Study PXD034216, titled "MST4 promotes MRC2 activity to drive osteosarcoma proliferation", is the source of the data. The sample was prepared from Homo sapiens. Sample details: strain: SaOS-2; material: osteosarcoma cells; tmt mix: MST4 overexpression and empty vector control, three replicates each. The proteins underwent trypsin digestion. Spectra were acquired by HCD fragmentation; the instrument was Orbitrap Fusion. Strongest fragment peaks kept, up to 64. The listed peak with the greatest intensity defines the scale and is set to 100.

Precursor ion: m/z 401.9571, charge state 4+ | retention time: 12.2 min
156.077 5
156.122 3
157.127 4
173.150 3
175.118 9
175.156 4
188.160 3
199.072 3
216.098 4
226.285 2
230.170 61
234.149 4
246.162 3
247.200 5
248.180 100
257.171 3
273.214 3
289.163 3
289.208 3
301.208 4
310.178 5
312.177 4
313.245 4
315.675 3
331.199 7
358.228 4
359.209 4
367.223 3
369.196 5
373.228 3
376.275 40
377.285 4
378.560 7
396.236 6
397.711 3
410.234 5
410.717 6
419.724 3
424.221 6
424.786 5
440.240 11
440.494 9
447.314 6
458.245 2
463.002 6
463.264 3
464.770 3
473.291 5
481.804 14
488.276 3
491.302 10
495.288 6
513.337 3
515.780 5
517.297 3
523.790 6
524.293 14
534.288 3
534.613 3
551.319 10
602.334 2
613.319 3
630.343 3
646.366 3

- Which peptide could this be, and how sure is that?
  1. (+229.16)-QHQNTM(+15.99)EDK(+229.16), probability 0.99

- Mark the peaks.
  whole tag: 230.170
b3²⁺: 312.177
b1: 358.228
b4²⁺: 369.196
y1: 376.275
b5-H2O²⁺: 410.717
b5²⁺: 419.724
y2-H2O: 473.291
y2: 491.302
b2: 495.288
y3-H2O: 602.334

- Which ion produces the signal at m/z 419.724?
  The peak at m/z 419.724 is assigned to b5²⁺, which represents the first 5 residues (QHQNT), charge 2+.

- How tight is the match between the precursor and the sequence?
  A theoretical m/z of 401.9580 puts the error at -2.3 ppm.

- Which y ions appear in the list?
  y1 and y2.

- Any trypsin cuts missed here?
  There are none.